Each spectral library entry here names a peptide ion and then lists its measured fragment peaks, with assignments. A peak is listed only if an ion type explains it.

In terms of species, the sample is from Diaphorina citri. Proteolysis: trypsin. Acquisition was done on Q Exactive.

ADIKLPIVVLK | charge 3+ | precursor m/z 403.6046
84.08 44 imm K-NH3
86.10 100 imm L/I
129.10 93 y_1-H2O
130.09 17 y_1-NH3
147.11 47 y_1
159.08 7 a_2
171.15 11 int(VV-CO)
183.15 10 int(LP-CO)
187.07 11 b_2
199.14 17 int(VV)
211.14 7 int(LP)
242.19 12 y_2-H2O
260.20 35 y_2
310.21 8 int(PIV)
312.23 5 int(IVV)
339.24 6 int(KLP)
359.27 23 y_3
409.28 10 int(PIVV)
428.25 7 b_4
458.33 23 y_4
470.30 8 int(DIKL)
523.32 11 b_5-H2O
541.33 26 b_5
638.39 13 b_6
668.47 12 y_6
Reliability: 0.99

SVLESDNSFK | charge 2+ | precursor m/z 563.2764
84.05 4 imm E-H2O
84.08 11 imm K-NH3
86.10 39 imm L/I
87.06 8 imm N
102.06 5 imm E
129.10 17 y_1-H2O
147.11 7 y_1
159.11 100 a_2
187.11 41 b_2
215.14 9 int(LE-CO)
243.13 11 int(LE)
294.18 4 y_2
495.26 5 y_4
697.32 20 y_6
826.36 15 y_7
939.44 22 y_8
Reliability: 0.99

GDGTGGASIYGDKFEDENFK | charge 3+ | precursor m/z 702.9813
145.06 15 a_2
147.11 27 y_1
173.06 46 b_2
186.09 80 int(GGA)
198.09 11 int(GTG-H2O)
212.07 11 b_3-H2O
216.10 25 int(GTG)
230.08 18 b_3
273.12 26 int(GTGG)
294.18 34 y_2
313.11 22 b_4-H2O
408.22 19 y_3
520.25 11 y_4-NH3
537.27 37 y_4
614.78 17 y_10++
652.29 18 y_5
696.31 45 y_11++
781.34 27 y_6
796.37 27 y_13++
860.39 23 y_15++
860.90 45 y_15++ isotope
888.91 77 y_16++
889.41 100 y_16++ isotope
928.40 44 y_7
967.94 14 y_18++
1171.51 11 y_9
1228.55 38 y_10
1391.62 45 y_11
Reliability: 0.99

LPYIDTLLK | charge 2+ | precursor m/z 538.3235
84.08 18 imm K-NH3
86.10 100 imm L/I
129.10 15 y_1-H2O
130.09 16 y_1-NH3
136.08 23 imm Y
147.11 28 y_1
183.15 34 a_2
211.14 15 b_2
233.13 56 int(PY-CO)
260.20 18 y_2
261.12 37 int(PY)
312.16 6 int(IDT-H2O)
330.17 10 int(IDT)
373.28 8 y_3
374.21 13 b_3
443.25 12 int(IDTL)
474.33 12 y_4
481.78 49 y_8++
489.24 16 int(PYID)
493.23 7 int(YIDT)
589.35 16 y_5
590.28 7 int(PYIDT)
702.44 38 y_6
865.50 39 y_7
Reliability: 0.99